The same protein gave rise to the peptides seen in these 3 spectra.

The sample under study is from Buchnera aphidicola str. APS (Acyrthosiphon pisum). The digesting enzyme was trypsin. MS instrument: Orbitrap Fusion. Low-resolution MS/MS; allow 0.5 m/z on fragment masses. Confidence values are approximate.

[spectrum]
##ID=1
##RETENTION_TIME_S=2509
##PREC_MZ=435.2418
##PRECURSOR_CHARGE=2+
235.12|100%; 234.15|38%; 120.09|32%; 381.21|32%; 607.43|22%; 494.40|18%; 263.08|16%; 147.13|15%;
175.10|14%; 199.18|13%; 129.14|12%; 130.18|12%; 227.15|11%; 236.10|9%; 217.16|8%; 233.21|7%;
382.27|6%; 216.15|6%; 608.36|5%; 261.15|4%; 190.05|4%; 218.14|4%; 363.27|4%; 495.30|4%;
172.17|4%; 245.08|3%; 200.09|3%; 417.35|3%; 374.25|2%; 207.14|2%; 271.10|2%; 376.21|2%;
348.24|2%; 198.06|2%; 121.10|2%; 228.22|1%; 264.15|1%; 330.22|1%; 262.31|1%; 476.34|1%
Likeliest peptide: DFLIFSK
Reliability: high
Assignments: 147.13 [y1]; 234.15 [y2]; 381.21 [y3]; 494.40 [y4]; 607.43 [y5]; 263.08 [b2]; 376.21 [b3]; 129.14 [y1-18]; 216.15 [y2-18]; 217.16 [y2-17]; 363.27 [y3-18]; 476.34 [y4-18]; 245.08 [b2-18]; 235.12 [a2]; 348.24 [a3]; 120.09 [Imm-F]; 382.27 [y3 isotope]; 495.30 [y4 isotope]

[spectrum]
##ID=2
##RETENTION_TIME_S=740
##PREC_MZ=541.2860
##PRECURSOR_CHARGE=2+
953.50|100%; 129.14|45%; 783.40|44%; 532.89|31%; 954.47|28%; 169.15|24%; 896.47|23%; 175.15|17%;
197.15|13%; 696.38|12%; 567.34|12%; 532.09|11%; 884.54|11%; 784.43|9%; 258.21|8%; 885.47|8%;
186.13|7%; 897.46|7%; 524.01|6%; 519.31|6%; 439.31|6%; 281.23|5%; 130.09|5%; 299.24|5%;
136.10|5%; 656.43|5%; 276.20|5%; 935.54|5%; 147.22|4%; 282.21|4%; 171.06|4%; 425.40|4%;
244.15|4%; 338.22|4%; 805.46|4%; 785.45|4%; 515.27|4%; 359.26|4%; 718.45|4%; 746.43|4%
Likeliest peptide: KGLSEQTYR
Reliability: high
Assignments: 175.15 [y1]; 338.22 [y2]; 439.31 [y3]; 567.34 [y4]; 696.38 [y5]; 783.40 [y6]; 896.47 [y7]; 953.50 [y8]; 186.13 [b2]; 299.24 [b3]; 515.27 [b5]; 258.21 [b5(2+)]; 935.54 [y8-18]; 169.15 [b2-17]; 281.23 [b3-18]; 532.09 [prec-18(2+)]; 136.10 [Imm-Y]; 784.43 [y6 isotope]; 897.46 [y7 isotope]; 954.47 [y8 isotope]

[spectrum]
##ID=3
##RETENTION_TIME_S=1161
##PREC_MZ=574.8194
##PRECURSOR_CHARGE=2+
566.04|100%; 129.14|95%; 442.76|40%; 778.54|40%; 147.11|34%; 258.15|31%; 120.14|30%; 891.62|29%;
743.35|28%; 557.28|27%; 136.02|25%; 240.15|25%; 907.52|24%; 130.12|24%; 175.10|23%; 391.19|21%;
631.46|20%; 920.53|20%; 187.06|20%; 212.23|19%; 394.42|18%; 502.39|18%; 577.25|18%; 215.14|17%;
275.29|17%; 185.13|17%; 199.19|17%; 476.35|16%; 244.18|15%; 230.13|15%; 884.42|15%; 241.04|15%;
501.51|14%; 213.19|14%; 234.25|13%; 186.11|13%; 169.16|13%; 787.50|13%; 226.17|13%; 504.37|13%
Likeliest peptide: QEIFENIKK
Reliability: high
Assignments: 147.11 [y1]; 275.29 [y2]; 502.39 [y4]; 631.46 [y5]; 778.54 [y6]; 891.62 [y7]; 258.15 [b2]; 129.14 [y1-18]; 240.15 [b2-18]; 743.35 [b6-18]; 230.13 [a2]; 566.04 [prec-18(2+)]; 120.14 [Imm-F]

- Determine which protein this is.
  Sulfate adenylyltransferase subunit 1 (cysN, P57498).

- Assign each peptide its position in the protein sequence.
  KGLSEQTYR (136-144), QEIFENIKK (171-179), DFLIFSK (180-186).

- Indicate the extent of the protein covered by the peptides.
  A total of 25 of 473 residues (5%).